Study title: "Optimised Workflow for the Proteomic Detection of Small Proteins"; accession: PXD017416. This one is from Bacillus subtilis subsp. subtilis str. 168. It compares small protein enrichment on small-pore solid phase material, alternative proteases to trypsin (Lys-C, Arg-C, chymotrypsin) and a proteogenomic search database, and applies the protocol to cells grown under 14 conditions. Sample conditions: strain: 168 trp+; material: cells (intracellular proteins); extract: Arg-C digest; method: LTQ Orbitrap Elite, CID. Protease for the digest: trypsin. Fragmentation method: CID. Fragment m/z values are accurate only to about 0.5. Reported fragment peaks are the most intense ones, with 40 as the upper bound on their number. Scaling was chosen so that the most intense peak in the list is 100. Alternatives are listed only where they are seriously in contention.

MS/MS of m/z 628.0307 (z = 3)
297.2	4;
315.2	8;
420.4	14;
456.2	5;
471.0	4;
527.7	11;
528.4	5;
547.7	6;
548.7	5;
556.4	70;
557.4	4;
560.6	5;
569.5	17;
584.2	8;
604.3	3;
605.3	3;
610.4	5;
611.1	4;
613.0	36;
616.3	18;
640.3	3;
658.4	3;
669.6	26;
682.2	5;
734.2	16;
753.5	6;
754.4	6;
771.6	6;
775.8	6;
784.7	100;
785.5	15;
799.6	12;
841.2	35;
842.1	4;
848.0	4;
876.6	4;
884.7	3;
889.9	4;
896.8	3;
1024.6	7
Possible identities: {"NSITELIGNTPIVKLNR": "confident, 99%"}
Formula: C82H144N24O26; Monoisotopic mass: 1881.0684 Da; Precursor error: +1.0 ppm; Cleavages seen: 10 of 16; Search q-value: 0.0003; From protein: Cysteine synthase (cysK, P37887); Position in protein: 6-22; Neutral mass: 1881.070 Da; Cleavage: one end was not made by the enzyme; Stretches of unproven order: P11-R17
Ion assignments: b3-H2O (297.2), y7++ (420.4), y8++ (471.0), y9++ (527.7), y10++ (556.4), y16-H2O+++ (584.2), y11++ (613.0), b6-H2O (640.3), b6 (658.4), y12++ (669.6), y13++ (734.2), y14++ (784.7), y15++ (841.2), y16++ (884.7)